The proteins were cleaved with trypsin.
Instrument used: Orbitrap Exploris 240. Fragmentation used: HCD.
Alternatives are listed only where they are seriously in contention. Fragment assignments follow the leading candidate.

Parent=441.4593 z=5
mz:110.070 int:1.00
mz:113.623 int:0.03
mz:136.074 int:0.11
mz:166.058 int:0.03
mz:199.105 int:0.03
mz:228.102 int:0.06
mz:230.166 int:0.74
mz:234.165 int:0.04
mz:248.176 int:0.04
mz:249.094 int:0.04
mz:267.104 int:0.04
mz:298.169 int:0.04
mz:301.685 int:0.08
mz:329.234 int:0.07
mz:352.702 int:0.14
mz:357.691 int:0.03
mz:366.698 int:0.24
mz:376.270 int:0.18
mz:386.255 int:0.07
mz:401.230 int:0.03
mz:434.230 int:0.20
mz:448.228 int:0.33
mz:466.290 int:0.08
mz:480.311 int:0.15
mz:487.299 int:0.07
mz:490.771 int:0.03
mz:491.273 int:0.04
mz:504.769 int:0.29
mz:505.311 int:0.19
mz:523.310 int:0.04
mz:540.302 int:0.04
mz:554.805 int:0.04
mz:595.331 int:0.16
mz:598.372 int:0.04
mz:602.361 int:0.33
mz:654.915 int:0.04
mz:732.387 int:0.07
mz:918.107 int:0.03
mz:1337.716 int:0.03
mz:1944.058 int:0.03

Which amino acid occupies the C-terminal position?
Lysine, K.

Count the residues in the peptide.
12 residues.

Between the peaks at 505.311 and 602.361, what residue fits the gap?
The gap amounts to 97.050; the matching residue is proline (P) at residue mass 97.053.

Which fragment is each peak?
110.070 H immonium, 136.074 Y immonium, 230.166 intact tag, 249.094 internal-HE-H2O, 267.104 internal-HE, 298.169 b3++, 301.685 y3++, 329.234 b1+, 357.691 b4-H2O++, 366.698 b4++, 376.270 y1+, 448.228 b5++, 466.290 b2+, 480.311 y4++, 487.299 y2-H2O+, 504.769 b6++, 505.311 y2+, 595.331 b3+, 598.372 y6++, 602.361 y3+, 654.915 y7++, 732.387 b4+

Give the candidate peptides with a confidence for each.
1. (tmt)-VHEHYLVHK(tmt)PEK(tmt) [0.99]

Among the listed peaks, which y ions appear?
y1, y2, y3, y4, y6 and y7.

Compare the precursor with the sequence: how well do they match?
The calculated value is m/z 441.4649, and the resulting error is -12.7 ppm.

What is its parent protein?
Quinone oxidoreductase-like protein 1 (Cryzl1, Q921W4), residues 105 to 116.

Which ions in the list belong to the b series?
b1, b2, b3, b4, b5 and b6.